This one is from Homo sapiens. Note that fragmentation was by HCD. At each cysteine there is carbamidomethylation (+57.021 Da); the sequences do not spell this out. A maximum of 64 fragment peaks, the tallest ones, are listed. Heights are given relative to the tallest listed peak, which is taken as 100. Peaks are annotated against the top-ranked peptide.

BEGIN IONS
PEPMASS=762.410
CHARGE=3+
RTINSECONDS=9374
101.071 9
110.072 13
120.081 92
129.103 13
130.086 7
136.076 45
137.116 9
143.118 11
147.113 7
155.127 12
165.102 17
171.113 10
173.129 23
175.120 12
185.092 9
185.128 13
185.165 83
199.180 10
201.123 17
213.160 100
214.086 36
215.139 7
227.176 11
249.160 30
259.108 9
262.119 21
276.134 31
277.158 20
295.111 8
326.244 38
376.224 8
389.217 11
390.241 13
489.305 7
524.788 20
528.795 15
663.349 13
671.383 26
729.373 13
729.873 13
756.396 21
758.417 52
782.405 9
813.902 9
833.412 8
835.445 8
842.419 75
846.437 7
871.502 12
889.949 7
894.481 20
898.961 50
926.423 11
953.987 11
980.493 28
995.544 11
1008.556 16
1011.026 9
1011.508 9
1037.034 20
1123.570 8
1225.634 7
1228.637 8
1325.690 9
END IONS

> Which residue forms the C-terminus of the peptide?
Arginine, written R.

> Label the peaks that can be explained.
175.120 y1 +R; 671.383 y7; 758.417 y8 +S; 871.502 y9 +I; 1008.556 y10 +H; 1325.690 y13 +TTD; 663.349 y13++; 756.396 y15++ +SV; 813.902 y16++ +D; 842.419 y17++ +G; 898.961 y18++ +L; 980.493 y19++ +Y; 1037.034 y20++ +L; 213.160 b2 +VL; 326.244 b3 +L; 489.305 b4 +Y; 833.412 y17-H2O++; 889.949 y18-H2O++; 185.165 a2; 143.118 internal LG-CO; 171.113 internal LG; 173.129 internal VT-CO; 185.092 internal SP; 185.128 internal IA; 199.180 internal LL-CO; 201.123 internal VT; 227.176 internal LL; 390.241 internal LLY; 110.072 imm. H; 136.076 imm. Y

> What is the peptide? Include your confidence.
VLLYLGDSVTTDHISPAGSIAR (99%)